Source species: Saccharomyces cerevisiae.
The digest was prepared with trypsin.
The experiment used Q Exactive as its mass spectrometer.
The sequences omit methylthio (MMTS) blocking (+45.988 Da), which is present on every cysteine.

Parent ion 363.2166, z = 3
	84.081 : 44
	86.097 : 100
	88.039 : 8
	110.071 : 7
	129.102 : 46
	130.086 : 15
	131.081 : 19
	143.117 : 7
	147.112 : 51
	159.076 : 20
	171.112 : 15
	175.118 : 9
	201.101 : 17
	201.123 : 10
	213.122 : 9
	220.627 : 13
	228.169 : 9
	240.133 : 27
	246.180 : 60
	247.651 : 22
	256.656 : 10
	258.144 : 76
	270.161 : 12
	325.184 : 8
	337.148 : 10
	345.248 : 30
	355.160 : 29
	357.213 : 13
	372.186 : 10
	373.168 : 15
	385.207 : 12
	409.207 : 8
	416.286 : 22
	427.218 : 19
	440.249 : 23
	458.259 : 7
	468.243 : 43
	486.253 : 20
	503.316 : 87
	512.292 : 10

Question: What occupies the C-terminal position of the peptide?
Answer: It is lysine (K).

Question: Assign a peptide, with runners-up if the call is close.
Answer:
1. EKDIVSAVVK	very strong

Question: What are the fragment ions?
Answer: 84.081 (imm(K-NH3)), 86.097 (imm(L/I)), 88.039 (imm(D)), 129.102 (y1-H2O), 130.086 (y1-NH3), 131.081 (SA-CO internal), 143.117 (AV-CO internal), 147.112 (y1), 159.076 (SA internal), 171.112 (AV internal), 228.169 (y2-H2O), 240.133 (b2-H2O), 246.180 (y2), 258.144 (b2), 345.248 (y3), 355.160 (b3-H2O), 357.213 (parent-H2O(3+)), 373.168 (b3), 416.286 (y4), 458.259 (a4), 468.243 (b4-H2O), 486.253 (b4), 503.316 (y5)

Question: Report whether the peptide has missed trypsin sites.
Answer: The peptide has 1, after K2.

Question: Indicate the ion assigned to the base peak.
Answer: The peak at m/z 86.097 is assigned to imm(L/I), which represents the immonium ion of leucine or isoleucine.

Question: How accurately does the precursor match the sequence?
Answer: Compared with the calculated m/z (363.2168), the error amounts to -0.5 ppm.

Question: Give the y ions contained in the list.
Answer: y1, y2, y3, y4 and y5.